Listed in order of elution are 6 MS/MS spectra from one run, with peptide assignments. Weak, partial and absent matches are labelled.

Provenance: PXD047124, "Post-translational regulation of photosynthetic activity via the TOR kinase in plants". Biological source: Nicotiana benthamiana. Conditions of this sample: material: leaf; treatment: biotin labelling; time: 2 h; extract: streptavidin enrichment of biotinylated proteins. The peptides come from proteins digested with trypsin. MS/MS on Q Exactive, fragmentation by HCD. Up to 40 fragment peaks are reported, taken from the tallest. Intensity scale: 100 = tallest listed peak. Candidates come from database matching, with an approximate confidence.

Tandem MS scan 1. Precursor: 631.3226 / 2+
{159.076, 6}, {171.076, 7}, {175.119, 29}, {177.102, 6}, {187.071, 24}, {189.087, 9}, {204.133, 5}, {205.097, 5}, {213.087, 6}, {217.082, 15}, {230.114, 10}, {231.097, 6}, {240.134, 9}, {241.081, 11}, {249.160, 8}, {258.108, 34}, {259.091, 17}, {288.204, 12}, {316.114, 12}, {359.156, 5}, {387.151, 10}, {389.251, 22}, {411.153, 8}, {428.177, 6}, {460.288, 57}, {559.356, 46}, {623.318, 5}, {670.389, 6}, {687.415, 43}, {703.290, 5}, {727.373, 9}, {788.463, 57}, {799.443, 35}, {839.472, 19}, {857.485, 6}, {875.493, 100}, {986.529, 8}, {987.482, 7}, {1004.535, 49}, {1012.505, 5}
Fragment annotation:
288.204  y2 +VR(+14.02)
389.251  y3 +T
460.288  y4 +A
559.356  y5 +V
687.415  y6 +Q
788.463  y7 +T
875.493  y8 +S
1004.535  y9 +E
258.108  b3 +AGE
387.151  b4 +E
703.290  b7 +STQ
670.389  y6-NH3
857.485  y8-H2O
986.529  y9-H2O
230.114  a3
359.156  a4
159.076  int(GE-CO)
171.076  int(ST-H2O)
187.071  int(GE)
189.087  int(ST)
217.082  int(ES)
231.097  int(EE-CO)
241.081  int(EE-H2O)
259.091  int(EE)
316.114  int(GEE)
Candidate sequences:
1. AGEESTQVATVR(+14.02) - 35%
2. something else - 65%
Observed mass: 1260.631 Da

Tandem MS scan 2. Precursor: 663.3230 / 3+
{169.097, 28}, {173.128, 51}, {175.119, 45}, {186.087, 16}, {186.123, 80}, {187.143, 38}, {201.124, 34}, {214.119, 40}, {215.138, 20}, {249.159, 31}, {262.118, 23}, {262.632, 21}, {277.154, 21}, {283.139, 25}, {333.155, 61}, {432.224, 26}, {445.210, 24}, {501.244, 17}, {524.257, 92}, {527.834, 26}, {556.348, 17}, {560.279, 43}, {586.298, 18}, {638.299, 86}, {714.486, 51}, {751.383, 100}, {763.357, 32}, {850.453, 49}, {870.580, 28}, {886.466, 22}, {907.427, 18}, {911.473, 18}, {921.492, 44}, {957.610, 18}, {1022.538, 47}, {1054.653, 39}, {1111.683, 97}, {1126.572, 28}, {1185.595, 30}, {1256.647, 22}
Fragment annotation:
175.119  y1 +R
524.257  y4 +PHD
262.632  y4 2+
638.299  y5 +N
751.383  y6 +L
850.453  y7 +V
921.492  y8 +A
1022.538  y9 +T
1185.595  y10 +Y
1256.647  y11 +A
586.298  y16 3+
907.427  b18 2+
283.139  int(PAN)
333.155  int(ANF)
501.244  int(PANFA)
Candidate sequences:
1. SGSPANFAAYTAVLNPHDR - 99%
Modifications: none | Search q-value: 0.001 | Observed mass: 1986.947 Da | Stretches of unproven order: S1-S3, P4-A8, P16-D18

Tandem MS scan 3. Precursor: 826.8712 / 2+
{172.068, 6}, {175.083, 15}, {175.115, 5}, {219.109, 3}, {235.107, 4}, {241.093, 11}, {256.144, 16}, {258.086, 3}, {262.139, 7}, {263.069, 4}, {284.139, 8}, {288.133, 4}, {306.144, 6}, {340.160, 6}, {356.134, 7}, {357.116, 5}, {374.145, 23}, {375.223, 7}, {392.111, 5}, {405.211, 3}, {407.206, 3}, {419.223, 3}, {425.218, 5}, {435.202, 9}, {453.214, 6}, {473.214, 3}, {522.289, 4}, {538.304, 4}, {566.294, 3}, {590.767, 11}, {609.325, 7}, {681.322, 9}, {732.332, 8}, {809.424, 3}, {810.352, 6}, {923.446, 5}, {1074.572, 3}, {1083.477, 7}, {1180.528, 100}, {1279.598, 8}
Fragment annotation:
405.211  y3 +TER
681.322  y5 +FE
923.446  y7 +LE
1083.477  y8 +C(+57.02)
1180.528  y9 +P
590.767  y9 2+
1279.598  y10 +V
374.145  b3 +NGW(+15.99)
473.214  b4 +V
732.332  y11-H2O 2+
356.134  b3-H2O
357.116  b3-NH3
Candidate sequences:
1. NGW(+15.99)VPC(+57.02)LEFETER - 75%
2. something else - 25%
Observed mass: 1651.728 Da

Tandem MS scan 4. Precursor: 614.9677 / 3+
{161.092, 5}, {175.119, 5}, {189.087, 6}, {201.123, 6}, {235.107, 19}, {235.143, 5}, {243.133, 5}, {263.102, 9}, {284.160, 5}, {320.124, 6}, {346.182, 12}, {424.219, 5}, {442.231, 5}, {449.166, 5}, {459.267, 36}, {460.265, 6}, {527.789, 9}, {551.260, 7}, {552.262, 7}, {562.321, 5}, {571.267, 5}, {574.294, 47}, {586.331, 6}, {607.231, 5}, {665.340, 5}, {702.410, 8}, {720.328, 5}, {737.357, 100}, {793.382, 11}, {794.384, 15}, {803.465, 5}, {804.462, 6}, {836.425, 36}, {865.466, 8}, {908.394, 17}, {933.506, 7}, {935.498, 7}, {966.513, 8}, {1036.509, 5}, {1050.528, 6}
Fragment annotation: no assignments
Candidate sequences: not identified
Observed mass: 1841.881 Da

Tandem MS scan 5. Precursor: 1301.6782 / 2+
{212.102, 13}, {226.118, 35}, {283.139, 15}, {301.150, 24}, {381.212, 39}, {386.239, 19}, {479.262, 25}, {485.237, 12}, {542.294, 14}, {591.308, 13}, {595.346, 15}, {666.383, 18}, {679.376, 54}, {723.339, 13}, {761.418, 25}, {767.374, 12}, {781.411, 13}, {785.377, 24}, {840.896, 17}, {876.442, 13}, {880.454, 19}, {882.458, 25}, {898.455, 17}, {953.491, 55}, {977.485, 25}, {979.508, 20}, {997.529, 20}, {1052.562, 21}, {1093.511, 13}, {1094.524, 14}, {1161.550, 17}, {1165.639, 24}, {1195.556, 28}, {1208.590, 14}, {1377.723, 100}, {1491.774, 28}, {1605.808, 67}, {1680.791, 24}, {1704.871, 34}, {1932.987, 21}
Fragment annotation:
381.212  y3 +SFK
595.346  y5 +TI
666.383  y6 +A
781.411  y7 +D
882.458  y8 +T
953.491  y9 +A
1052.562  y10 +V
1165.639  y11 +L
1377.723  y13 +PD
1491.774  y14 +N
1605.808  y15 +N
1704.871  y16 +V
301.150  b4
785.377  b8
898.455  b9 +L
997.529  b10 +V
212.102  b3-H2O
283.139  b4-H2O
767.374  b8-H2O
880.454  b9-H2O
979.508  b10-H2O
1208.590  b12-NH3
485.237  int(IGQE(+57.02))
Candidate sequences:
1. AGTAIGQE(+57.02)LVNNPDLVATDATISFK - 70%
2. something else - 30%
Observed mass: 2601.342 Da

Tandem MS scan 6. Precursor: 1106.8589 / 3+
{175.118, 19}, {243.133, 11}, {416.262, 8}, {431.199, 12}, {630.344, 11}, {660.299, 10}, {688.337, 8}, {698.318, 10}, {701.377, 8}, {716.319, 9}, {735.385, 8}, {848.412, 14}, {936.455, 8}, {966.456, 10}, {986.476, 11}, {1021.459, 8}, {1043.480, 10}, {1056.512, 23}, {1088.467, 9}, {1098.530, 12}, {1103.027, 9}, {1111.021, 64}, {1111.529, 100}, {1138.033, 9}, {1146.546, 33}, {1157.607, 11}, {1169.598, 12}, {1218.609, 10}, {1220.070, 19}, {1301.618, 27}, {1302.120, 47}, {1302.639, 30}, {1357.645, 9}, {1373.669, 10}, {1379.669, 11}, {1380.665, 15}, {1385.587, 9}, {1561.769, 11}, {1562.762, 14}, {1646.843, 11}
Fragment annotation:
175.118  y1 +R
416.262  y3 +IQ
848.412  y7
1056.512  y9 +AH
1169.598  y10 +L
1357.645  y12 +TS
1561.769  y14 +GF
1111.021  y20 2+
1146.546  y21 2+ +A
1220.070  y22 2+ +F
1301.618  y23 2+ +Y
1379.669  y25 2+ +GV
431.199  b4
716.319  b7 +EGV
1138.033  y21-NH3 2+
698.318  b7-H2O
688.337  a7
243.133  int(LE)
660.299  int(PSQFEA)
1111.529  y20 2+ isotope
1302.120  y23 2+ isotope
1562.762  y14 isotope
Candidate sequences:
1. GMLEEGVYFAPSQFEAGFTSLAHTSEDIQR as its M+1 isotope - 90%
Modifications: none | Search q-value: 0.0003 | Observed mass: 3317.555 Da (M+1 peak) | Stretches of unproven order: G1-E4, G6-V7, P11-A16, G17-F18, T19-S20, A22-H23, T24-D27, I28-Q29